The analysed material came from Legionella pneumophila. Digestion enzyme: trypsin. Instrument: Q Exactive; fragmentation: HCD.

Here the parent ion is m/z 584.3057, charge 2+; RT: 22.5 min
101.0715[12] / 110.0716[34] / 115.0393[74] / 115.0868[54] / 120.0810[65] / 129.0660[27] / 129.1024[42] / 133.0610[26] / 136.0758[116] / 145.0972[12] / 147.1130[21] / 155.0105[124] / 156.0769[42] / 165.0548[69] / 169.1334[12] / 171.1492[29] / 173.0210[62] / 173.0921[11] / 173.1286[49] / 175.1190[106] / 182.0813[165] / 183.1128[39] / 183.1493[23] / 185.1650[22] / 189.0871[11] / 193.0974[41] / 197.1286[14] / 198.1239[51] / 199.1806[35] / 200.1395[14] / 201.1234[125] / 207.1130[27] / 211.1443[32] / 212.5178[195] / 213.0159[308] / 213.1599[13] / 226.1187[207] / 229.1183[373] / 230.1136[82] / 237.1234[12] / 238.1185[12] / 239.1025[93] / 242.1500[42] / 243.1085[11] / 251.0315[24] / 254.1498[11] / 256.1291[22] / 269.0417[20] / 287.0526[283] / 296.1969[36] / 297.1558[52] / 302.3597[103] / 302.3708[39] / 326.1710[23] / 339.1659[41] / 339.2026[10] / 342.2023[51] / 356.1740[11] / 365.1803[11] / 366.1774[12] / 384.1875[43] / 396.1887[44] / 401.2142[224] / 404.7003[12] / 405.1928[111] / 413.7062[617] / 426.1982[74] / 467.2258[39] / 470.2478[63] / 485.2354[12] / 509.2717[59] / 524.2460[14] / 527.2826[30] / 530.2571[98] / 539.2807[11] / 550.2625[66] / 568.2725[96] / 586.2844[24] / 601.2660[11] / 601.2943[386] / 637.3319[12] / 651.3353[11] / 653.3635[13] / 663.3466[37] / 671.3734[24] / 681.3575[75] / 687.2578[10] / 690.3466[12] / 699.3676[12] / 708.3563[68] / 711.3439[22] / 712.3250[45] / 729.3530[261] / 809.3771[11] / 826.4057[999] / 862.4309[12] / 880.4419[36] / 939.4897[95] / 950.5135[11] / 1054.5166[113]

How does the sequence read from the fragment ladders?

The neutral mass is 1166.597 Da for the 2+ precursor at m/z 584.3057.

The y ladder begins at 19.018 (water plus a proton) and is read from the C-terminus:
y1 175.1190: +156.1012 = R
y3 401.2142: +226.0952 = a gap consistent with E + P
y4 530.2571: +129.0429 = E
y5 601.2943: +71.0372 = A
y6 729.3530: +128.0587 = Q
y7 826.4057: +97.0527 = P
y8 939.4897: +113.0840 = L/I
y9 1054.5166: +115.0269 = D
Gap between the last y ion and the whole peptide (MH+): 113.09 = L/I

b-ion series, N-terminus onward, starting at 1.007 (a proton):
b2 229.1183: +228.1110 = a gap consistent with D + L/I, or E + V, or M + P
b3 342.2023: +113.0840 = L/I

Putting the steps together: LDLPQAE[gap 226.0952]R. This is not a full sequence. L stands for leucine or isoleucine, which have the same mass.

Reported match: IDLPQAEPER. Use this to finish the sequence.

226.0952: PE, 226.095 by calculation
The peptide's calculated mass is 1166.593 Da.

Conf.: 99%
Ion assignments:
101.07  immonium Q
175.12  y1
183.15  internal-LP-CO
198.12  internal-PQ-CO
201.12  a2
211.14  internal-LP
226.12  internal-PQ
229.12  b2
297.16  internal-PQA
326.17  internal-DLP
339.20  internal-LPQ
342.20  b3
356.17  y6-H2O²⁺
365.18  y6²⁺
384.19  y3-NH3
401.21  y3
404.70  y7-H2O²⁺
405.19  y7-NH3²⁺
413.71  y7²⁺
426.20  internal-PQAE
470.25  y8²⁺
530.26  y4
601.29  y5
711.34  y6-H2O
712.33  y6-NH3
729.35  y6
809.38  y7-NH3
826.41  y7
939.49  y8
1054.52  y9